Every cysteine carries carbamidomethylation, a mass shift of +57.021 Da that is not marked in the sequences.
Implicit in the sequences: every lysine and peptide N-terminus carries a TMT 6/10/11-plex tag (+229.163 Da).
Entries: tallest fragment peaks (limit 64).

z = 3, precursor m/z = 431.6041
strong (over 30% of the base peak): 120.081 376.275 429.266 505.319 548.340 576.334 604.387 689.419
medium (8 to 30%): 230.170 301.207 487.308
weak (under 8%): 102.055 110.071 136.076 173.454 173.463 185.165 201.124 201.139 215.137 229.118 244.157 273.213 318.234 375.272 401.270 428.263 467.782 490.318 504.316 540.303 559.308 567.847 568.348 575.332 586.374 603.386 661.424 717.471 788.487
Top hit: AQFLVEK - 0.99
Monoisotopic mass: 1291.7906 Da | Precursor mass error: -0.1 ppm | Cleavages seen: 6 of 6 | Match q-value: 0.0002 | From protein: Prohibitin-2 (PHB2, Q99623) | Species: Homo sapiens | Order not shown by the fragments: none
Peak assignments: 376.275 y1 +K; 505.319 y2 +E; 604.387 y3 +V; 717.471 y4 +L; 301.207 b1 +A; 429.266 b2 +Q; 576.334 b3 +F; 689.419 b4 +L; 788.487 b5 +V; 487.308 y2-H2O; 244.157 y2-H2O++; 586.374 y3-H2O; 559.308 b3-NH3; 273.213 a1; 401.270 a2; 548.340 a3; 661.424 a4; 201.124 internal VE-CO; 229.118 internal VE; 102.055 imm E; 120.081 imm F; 230.170 whole tag

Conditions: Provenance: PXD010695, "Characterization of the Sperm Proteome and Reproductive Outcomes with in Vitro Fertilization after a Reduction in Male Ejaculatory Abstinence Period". The biological material was derived from Homo sapiens. Recorded for this sample: material: sperm from semen; clinical group: normal. The peptides result from digestion with trypsin. The instrument was Orbitrap Fusion, and the fragmentation method was HCD.